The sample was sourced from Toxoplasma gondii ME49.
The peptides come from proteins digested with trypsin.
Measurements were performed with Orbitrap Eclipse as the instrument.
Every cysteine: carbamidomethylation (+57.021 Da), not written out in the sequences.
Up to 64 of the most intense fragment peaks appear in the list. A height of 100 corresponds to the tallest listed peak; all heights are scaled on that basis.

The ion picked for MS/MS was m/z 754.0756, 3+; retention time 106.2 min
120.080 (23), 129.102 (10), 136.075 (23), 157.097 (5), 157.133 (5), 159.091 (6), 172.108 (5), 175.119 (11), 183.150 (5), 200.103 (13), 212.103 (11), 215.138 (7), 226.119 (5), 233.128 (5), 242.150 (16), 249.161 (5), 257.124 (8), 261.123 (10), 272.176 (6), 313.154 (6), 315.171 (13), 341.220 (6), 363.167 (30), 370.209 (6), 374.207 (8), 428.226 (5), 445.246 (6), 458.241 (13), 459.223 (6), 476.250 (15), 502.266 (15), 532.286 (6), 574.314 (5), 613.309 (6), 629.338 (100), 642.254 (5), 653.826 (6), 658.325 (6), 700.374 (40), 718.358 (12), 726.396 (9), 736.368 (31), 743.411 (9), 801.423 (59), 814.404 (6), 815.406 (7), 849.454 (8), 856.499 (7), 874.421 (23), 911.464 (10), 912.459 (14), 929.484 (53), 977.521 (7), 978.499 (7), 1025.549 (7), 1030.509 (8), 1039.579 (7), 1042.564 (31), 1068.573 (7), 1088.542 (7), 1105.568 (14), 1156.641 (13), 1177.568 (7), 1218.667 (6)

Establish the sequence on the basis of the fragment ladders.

Precursor record: m/z 754.0756 | charge 3+ | neutral mass 2259.205 Da.

y ions, from the C-terminus, starting at water plus a proton (19.018):
y1 175.119: +156.101 = R
y(n) 445.246: +270.127 = a mass that would fit N + R
y(n) 532.286: +87.040 = S
y(n) 629.338: +97.052 = P
y(n) 700.374: +71.036 = A
y(n) 801.423: +101.049 = T
y(n) 929.484: +128.061 = Q
y(n) 1042.564: +113.080 = L/I
Mass difference, last y ion to MH+: 1217.65 = a gap of unknown composition

Take a proton (1.007) as the start and read the b series from the N-terminus:
b2 200.103: +199.096 = a mass that would fit A + Q
b3 363.167: +163.064 = Y
b4 476.250: +113.083 = L/I
b6 736.368: +260.118 = a mass that would fit L/I + M(+15.99), or P + Y
b7 849.454: +113.086 = L/I
b8 977.521: +128.067 = Q
b9 1105.568: +128.047 = Q
b10 1218.667: +113.099 = L/I

Reading, N- to C-terminus: [gap 199.096]YL[gap 260.118]LQQLLQTAPS[gap 270.127]R (unresolved stretches are given as masses). L is written for L/I.

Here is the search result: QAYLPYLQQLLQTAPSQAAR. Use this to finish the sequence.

The gap of 199.096 is QA, calculated 199.096.
The gap of 260.118 is PY, calculated 260.116.
The gap of 270.127 is QAA, calculated 270.133.
The whole peptide comes to 2259.201 Da, against 2259.205 measured.

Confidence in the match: very high, 99%
Peaks accounted for: 175.119: y1; 445.246: y4; 532.286: y5; 629.338: y6; 315.171: y6 2+; 700.374: y7; 801.423: y8; 929.484: y9; 1042.564: y10; 200.103: b2; 363.167: b3; 476.250: b4; 736.368: b6; 849.454: b7; 977.521: b8; 1105.568: b9; 1218.667: b10; 428.226: y4-NH3; 911.464: y9-H2O; 912.459: y9-NH3; 1025.549: y10-NH3; 458.241: b4-H2O; 459.223: b4-NH3; 718.358: b6-H2O; 1088.542: b9-NH3; 172.108: a2; 233.128: int PY-CO; 242.150: int LQ; 257.124: int QQ; 261.123: int PY; 313.154: int PSQ; 370.209: int LQQ; 374.207: int YLP; 502.266: int PYLQ; 743.411: int PYLQQL; 136.075: immonium Y